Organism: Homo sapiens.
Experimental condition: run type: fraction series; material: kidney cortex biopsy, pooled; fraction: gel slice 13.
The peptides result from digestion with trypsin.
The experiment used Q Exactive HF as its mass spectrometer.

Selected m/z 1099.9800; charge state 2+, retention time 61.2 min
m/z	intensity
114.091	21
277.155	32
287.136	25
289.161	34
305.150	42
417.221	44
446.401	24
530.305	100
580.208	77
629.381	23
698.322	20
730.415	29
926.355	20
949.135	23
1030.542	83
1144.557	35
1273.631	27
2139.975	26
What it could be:
- [Acetyl]-VYC[Carbamidomethyl]DMNTENGGWTVIQNR [fairly confident, 85%]
Mods: acetylation on the N-terminus and carbamidomethylation on C3 | Molecular formula: C92H139N27O32S2 | Calculated mass: 2197.9521 Da | Precursor error: -3.0 ppm | Cleavages seen: 9 of 17 | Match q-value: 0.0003
Annotated peaks:
114.091	21	a(1)
277.155	32	a(2)
287.136	25	b(2)-H2O
289.161	34	y(2)
305.150	42	b(2)
417.221	44	y(3)
446.401	24	?
530.305	100	y(4)
580.208	77	b(4)
629.381	23	y(5)
698.322	20	?
730.415	29	y(6)
926.355	20	?
949.135	23	?
1030.542	83	y(9)
1144.557	35	?
1273.631	27	y(11)
2139.975	26	?